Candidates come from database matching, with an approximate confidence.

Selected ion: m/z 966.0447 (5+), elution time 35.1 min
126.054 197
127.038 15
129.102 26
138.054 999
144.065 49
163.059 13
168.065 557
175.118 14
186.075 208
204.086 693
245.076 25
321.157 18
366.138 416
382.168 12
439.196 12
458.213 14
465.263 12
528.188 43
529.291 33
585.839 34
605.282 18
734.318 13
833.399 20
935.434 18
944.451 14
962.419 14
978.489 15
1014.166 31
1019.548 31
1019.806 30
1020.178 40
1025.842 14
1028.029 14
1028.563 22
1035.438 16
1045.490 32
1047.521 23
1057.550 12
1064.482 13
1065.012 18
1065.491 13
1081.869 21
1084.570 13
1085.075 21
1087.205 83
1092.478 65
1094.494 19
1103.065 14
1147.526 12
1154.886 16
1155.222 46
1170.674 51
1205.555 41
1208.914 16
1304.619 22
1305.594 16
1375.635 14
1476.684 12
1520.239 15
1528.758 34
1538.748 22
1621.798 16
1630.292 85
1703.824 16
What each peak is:
321.157	y(2) +C[+71.0371]K
458.213	y(3) +H
605.282	y(4) +F
734.318	y(5) +E
833.399	y(6) +V
1035.438	y(8) +SD
1092.478	y(9) +G
1205.555	y(10) +L
1304.619	y(11) +V
465.263	b(8)²⁺
529.291	b(10)²⁺ +AG
1170.674	b(11) +L
585.839	b(11)²⁺
129.102	y(1)-H2O
935.434	y(17)-NH3²⁺
138.054	ox HexNAc fragment
144.065	ox HexNAc fragment
168.065	ox HexNAc-2H2O
186.075	ox HexNAc-H2O
204.086	ox HexNAc
366.138	ox HexHexNAc
528.188	ox Hex2HexNAc
1019.548	Y0³⁺
1087.205	Y1³⁺
1208.914	Y3³⁺
Call: SPHRPILQAGLPANQTAVLGSDVEFHC(+71.04)K carrying about 1769 Da of N-glycan of unsettled composition, taking the precursor as the M+1 isotope peak
How sure: 90%
Measured neutral mass: 4825.187 Da

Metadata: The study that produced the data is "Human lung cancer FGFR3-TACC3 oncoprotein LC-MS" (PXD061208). The material is from Homo sapiens. Sample conditions: strain: A549; material: cell lysate immunoprecipitate; extract: anti-FLAG immunoprecipitation. Digestion of the proteins employed trypsin. MS/MS on Orbitrap Exploris 480, fragmentation by HCD.